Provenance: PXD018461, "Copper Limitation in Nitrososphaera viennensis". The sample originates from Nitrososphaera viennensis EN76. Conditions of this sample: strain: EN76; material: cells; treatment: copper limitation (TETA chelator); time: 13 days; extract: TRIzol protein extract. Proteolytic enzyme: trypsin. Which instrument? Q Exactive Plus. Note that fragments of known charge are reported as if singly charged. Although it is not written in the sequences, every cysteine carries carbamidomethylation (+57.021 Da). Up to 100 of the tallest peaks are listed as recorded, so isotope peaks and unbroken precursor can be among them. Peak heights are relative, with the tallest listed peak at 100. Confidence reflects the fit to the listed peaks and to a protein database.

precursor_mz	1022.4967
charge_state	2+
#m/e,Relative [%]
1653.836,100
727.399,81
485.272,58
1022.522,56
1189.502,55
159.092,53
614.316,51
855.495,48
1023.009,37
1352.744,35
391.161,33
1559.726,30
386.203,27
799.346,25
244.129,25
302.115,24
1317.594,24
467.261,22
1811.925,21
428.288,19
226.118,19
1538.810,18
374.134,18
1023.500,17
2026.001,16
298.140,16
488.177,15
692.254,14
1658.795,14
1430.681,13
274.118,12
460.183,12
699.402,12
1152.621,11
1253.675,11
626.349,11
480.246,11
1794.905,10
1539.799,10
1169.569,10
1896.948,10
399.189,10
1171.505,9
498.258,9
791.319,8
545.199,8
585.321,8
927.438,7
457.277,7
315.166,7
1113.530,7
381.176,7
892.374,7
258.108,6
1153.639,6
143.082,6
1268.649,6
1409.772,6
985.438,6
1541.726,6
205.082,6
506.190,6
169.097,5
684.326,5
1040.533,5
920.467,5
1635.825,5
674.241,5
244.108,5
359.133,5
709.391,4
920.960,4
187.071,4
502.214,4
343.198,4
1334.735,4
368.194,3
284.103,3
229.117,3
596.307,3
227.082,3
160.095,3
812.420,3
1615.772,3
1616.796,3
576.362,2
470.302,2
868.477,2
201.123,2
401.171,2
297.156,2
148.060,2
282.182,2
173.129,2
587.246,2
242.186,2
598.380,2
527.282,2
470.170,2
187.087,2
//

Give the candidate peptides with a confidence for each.
AADKVELKPAETVGEDWGQ(+0.98)
How sure: 99%
Next best: none found

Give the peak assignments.
143.08 = b2; 148.06 = y1; 159.09 = imm W; 160.10 = imm W isotope; 169.10 = internal PA; 173.13 = internal TV-CO; 187.07 = y2-H2O; 201.12 = internal TV; 205.08 = y2; 229.12 = internal VE; 242.19 = internal LK; 244.11 = internal WG; 244.13 = internal DK; 258.11 = b3; 274.12 = internal DW-CO; 298.14 = internal PAE; 302.12 = internal DW; 315.17 = internal ADK; 343.20 = internal DKV; 359.13 = internal DWG; 368.19 = b4-H2O; 374.13 = y3-NH3; 386.20 = b4; 391.16 = y3; 399.19 = internal PAET; 457.28 = a5; 467.26 = b5-H2O; 485.27 = b5; 488.18 = y4-H2O; 498.26 = internal PAETV; 506.19 = y4; 596.31 = b6-H2O; 614.32 = b6; 674.24 = y6-H2O; 692.25 = y6; 699.40 = a7; 709.39 = b7-H2O; 727.40 = b7; 791.32 = y7; 855.50 = b8; 892.37 = y8; 920.47 = b17++; 920.96 = b17++ isotope; 1152.62 = b11; 1189.50 = y11; 1253.68 = b12; 1317.59 = y12; 1334.74 = b13-H2O; 1352.74 = b13; 1409.77 = b14; 1430.68 = y13; 1538.81 = b15; 1541.73 = y14-H2O; 1559.73 = y14; 1635.83 = b16-H2O; 1653.84 = b16; 1658.80 = y15; 1896.95 = b18

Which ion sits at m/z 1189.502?
m/z 1189.502 is y11: the last 11 residues (PAETVGEDWGQ), charge 1+.

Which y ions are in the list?
y1, y2, y3, y4, y6, y7, y8, y11, y12, y13, y14 and y15.

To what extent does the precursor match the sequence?
Error -0.4 ppm vs. calculated m/z 1022.4971.

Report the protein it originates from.
Putative lysine biosynthesis protein LysW (NVIE_016510, A0A060HH68), residues 39 to 57.